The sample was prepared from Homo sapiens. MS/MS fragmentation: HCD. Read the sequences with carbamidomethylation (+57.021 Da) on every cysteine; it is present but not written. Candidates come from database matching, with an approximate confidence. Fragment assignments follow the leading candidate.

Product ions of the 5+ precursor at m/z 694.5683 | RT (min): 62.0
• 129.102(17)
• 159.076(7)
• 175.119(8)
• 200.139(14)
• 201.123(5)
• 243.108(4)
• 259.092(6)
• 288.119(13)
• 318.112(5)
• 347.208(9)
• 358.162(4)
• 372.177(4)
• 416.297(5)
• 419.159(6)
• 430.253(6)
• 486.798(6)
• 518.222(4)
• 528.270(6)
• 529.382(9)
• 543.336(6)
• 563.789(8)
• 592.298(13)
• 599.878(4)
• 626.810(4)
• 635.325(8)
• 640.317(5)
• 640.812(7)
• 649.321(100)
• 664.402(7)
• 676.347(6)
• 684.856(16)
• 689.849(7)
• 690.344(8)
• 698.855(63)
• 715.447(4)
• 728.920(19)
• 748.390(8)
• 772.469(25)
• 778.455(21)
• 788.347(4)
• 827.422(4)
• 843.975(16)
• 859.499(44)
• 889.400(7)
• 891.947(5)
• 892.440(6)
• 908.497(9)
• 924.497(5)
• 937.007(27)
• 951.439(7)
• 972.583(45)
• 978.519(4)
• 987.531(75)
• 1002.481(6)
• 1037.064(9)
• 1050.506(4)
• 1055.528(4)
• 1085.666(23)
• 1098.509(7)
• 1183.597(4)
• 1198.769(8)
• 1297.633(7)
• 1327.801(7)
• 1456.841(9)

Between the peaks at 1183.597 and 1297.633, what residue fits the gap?
The spacing comes out at 114.036. That corresponds to asparagine (N), residue mass 114.043.

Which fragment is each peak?
y7 at 715.447; y8 at 772.469; y9 at 859.499; y9++ at 430.253; y10 at 972.583; y10++ at 486.798; y11 at 1085.666; y11++ at 543.336; y12++ at 599.878; y13 at 1327.801; y13++ at 664.402; y14 at 1456.841; y14++ at 728.920; y15++ at 778.455; y16++ at 843.975; y17++ at 908.497; y18++ at 937.007; y19++ at 987.531; y20++ at 1037.064; b2 at 200.139; b3 at 347.208; b8 at 924.497; b9 at 1055.528; b9++ at 528.270; b10++ at 563.789; b11 at 1183.597; b11++ at 592.298; b12 at 1297.633; b12++ at 649.321; b13++ at 698.855; b14++ at 748.390; b16++ at 827.422; b17++ at 891.947; y19-H2O++ at 978.519; b12-H2O++ at 640.317; b12-NH3++ at 640.812; b13-H2O++ at 689.849; b13-NH3++ at 690.344; internal TG at 159.076; internal VT at 201.123; internal AGN at 243.108; internal EE at 259.092; internal TGE at 288.119; internal GEM at 318.112; internal VEE at 358.162; internal EEL at 372.177; internal TGEM at 419.159

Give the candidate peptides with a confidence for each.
{"AKFPEHTIMAGNVVTGEMVEELILSGADIIKVG": "almost certain"}

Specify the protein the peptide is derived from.
GMP reductase 1 (GMPR, P36959), residues 147 to 179.

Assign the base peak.
The peak at m/z 649.321 is assigned to b12++, which represents the first 12 residues (AKFPEHTIMAGN), charge 2+.